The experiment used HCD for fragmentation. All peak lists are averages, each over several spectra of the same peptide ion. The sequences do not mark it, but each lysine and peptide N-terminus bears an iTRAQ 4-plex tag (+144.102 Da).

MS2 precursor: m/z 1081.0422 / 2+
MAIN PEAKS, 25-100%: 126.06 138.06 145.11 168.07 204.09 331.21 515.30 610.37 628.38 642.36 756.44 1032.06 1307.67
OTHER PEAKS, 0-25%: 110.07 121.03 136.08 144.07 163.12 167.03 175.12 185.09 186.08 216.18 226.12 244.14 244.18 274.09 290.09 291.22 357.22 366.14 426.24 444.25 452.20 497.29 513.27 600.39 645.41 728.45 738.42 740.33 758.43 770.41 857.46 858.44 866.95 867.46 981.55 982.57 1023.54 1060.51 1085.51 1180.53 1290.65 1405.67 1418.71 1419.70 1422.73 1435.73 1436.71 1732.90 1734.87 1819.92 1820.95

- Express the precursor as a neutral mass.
  It comes to 2160.070 Da, via (m/z − 1.00728) × 2.

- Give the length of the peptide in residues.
  Residue count: 18.

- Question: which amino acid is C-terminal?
  That is arginine (R).

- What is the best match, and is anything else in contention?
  {"VSPSIQPQPQSQPTSLS[Phospho]R": "85%", "VSPSIQPQPQSQPTS[Phospho]LSR": "10%"}
Positional isomers that this scan does not fully resolve.

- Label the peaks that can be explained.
  175.12 -> y1+, 1180.53 -> y10+, 244.18 -> b1+, 331.21 -> b2+, 515.30 -> b4+, 628.38 -> b5+, 756.44 -> b6+, 981.55 -> b8+, 244.14 -> y2-H3PO4+, 444.25 -> y4-H3PO4+, 642.36 -> y6-H3PO4+, 770.41 -> y7-H3PO4+, 857.46 -> y8-H3PO4+, 1307.67 -> y12-H3PO4+, 1435.73 -> y13-H3PO4+, 1732.90 -> y16-H3PO4+, 866.95 -> y16-H3PO4++, 497.29 -> b4-H2O+, 610.37 -> b5-H2O+, 216.18 -> a1+, 600.39 -> a5+, 728.45 -> a6+, 1032.06 -> precursor-H3PO4++, 185.09 -> int SP, 226.12 -> int QP, 426.24 -> int PSIQ, 145.11 -> intact tag, 867.46 -> y16-H3PO4++ iso1, 1436.71 -> y13-H3PO4+ iso1

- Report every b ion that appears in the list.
  b1, b2, b4, b5, b6 and b8.

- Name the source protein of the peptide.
  Tensin-1 (Tns1, E9Q0S6), residues 153 to 170.

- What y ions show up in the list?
  y1 and y10.